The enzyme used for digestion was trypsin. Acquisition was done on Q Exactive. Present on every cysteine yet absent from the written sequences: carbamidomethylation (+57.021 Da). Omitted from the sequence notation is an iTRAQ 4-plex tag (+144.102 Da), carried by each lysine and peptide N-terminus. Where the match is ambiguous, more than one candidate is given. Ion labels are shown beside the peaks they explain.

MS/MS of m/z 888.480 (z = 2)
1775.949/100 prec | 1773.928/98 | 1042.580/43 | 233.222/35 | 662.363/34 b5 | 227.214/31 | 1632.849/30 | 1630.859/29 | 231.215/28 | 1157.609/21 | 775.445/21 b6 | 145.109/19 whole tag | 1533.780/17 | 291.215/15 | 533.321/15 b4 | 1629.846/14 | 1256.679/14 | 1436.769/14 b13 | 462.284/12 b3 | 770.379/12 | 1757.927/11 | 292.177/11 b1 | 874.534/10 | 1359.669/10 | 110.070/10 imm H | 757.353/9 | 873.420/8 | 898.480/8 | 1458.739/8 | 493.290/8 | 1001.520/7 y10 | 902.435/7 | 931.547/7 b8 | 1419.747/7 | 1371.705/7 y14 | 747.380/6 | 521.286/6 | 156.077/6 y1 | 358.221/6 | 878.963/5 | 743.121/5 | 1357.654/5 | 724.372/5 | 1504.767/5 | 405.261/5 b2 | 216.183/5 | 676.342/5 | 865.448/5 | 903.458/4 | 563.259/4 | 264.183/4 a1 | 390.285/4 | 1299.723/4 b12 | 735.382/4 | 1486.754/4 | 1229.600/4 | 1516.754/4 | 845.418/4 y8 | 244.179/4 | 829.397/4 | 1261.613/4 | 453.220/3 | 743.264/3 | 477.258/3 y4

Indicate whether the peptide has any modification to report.
No modifications to list.

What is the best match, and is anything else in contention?
FIGAEIVGPAAEHLAH [very high, 99%]

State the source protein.
Dihydrolipoamide dehydrogenase (ESCNG_40110, A0AB74ER81), residues 432 to 447; the same sequence is also encoded elsewhere (other genes: 3).

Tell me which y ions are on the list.
y1, y4, y8, y10 and y14.

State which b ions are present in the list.
b1, b2, b3, b4, b5, b6, b8, b12 and b13.